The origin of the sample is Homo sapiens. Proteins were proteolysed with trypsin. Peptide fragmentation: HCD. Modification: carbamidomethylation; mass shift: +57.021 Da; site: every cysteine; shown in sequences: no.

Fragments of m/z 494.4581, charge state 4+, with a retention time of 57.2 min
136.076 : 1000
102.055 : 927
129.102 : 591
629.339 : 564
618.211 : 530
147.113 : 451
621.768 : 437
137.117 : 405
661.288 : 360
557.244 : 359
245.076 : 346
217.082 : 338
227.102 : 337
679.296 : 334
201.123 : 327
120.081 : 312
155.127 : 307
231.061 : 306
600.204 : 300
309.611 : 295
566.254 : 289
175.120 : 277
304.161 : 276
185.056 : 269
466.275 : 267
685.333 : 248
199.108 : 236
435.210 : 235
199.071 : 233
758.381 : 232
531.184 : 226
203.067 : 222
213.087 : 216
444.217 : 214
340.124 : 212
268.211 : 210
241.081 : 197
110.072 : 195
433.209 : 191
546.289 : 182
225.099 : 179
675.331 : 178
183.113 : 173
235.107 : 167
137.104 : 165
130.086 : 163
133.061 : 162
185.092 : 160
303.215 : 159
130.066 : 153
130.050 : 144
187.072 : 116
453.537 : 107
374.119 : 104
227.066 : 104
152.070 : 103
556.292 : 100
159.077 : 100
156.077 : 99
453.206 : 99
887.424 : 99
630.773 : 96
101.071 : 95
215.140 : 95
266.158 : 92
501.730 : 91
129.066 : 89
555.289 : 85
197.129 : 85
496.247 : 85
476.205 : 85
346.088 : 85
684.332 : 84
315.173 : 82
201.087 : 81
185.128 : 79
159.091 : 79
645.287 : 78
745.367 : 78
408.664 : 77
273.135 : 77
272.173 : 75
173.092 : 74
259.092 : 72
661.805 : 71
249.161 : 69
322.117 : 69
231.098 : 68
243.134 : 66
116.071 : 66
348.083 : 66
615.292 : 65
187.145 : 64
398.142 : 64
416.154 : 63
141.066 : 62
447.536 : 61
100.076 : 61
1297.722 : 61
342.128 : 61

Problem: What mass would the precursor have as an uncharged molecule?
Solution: Using (m/z − 1.00728) × 4, the mass is 1973.803 Da.

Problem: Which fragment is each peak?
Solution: 147.11 y1 +K; 303.22 y2 +R; 466.28 y3 +Y; 629.34 y4 +Y; 315.17 y4^2+; 758.38 y5 +E; 887.42 y6 +E; 444.22 y6^2+; 501.73 y7^2+ +D; 566.25 y8^2+ +E; 630.77 y9^2+ +E; 679.30 y10^2+ +P; 453.21 y10^3+; 203.07 b2 +SN[+0.9840]; 340.12 b3 +H; 618.21 b5 +YD; 309.61 b5^2+; 129.10 y1-H2O; 130.09 y1-NH3; 435.21 y6-H2O^2+; 557.24 y8-H2O^2+; 621.77 y9-H2O^2+; 185.06 b2-H2O; 322.12 b3-H2O; 600.20 b5-H2O; 342.13 int. DPE; 374.12 int. EED; 416.15 int. N[+0.9840]HY; 531.18 int. N[+0.9840]HYD; 102.06 immonium E; 110.07 immonium H; 136.08 immonium Y; 453.54 y10^3+ iso1

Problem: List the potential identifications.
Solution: SN[+0.9840]HYDPEEDEEYYRK
Probability correct: 99%

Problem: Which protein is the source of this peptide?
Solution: Tight junction protein 1 (TJP1, Q07157), residues 1343 to 1357.

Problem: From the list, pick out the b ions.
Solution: b2, b3 and b5.